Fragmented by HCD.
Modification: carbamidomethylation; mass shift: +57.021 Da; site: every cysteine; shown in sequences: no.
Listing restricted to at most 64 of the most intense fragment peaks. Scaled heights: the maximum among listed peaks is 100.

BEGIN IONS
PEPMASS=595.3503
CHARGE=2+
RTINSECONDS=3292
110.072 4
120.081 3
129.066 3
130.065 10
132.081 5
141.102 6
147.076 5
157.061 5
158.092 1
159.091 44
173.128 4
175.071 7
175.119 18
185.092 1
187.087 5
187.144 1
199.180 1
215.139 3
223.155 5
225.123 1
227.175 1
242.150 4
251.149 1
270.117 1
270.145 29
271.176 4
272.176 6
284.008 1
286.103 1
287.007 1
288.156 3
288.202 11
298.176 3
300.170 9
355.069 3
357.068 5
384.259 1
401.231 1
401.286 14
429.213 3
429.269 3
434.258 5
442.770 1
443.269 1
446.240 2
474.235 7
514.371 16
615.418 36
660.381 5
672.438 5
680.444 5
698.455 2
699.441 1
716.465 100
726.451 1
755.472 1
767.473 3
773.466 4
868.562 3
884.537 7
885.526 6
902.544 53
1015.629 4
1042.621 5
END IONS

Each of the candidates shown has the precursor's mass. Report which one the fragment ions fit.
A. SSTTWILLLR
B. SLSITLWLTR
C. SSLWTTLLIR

C. How many b and y ions does each candidate match? 6 for A, 3 for B and 11 for C.

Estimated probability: 99%
Interpreted peaks:
y1	175.119
y2	288.202
y3	401.286
y4	514.371
y5	615.418
y6	716.465
y7	902.544
y8	1015.629
b2	175.071
b3	288.156
b4	474.235
y1-17	158.092
y2-17	271.176
y3-17	384.259
y6-18	698.455
y6-17	699.441
y7-18	884.537
y7-17	885.526
y7-18^2	442.770
b2-18	157.061
b3-18	270.145
a2	147.076
a4	446.240
TL-28 internal	187.144
LL-28 internal	199.180
TL internal	215.139
LL internal	227.175
LW-28 internal	272.176
LW internal	300.170
TTLL internal	429.269
imm W	159.091
y7-18^2 isotope	443.269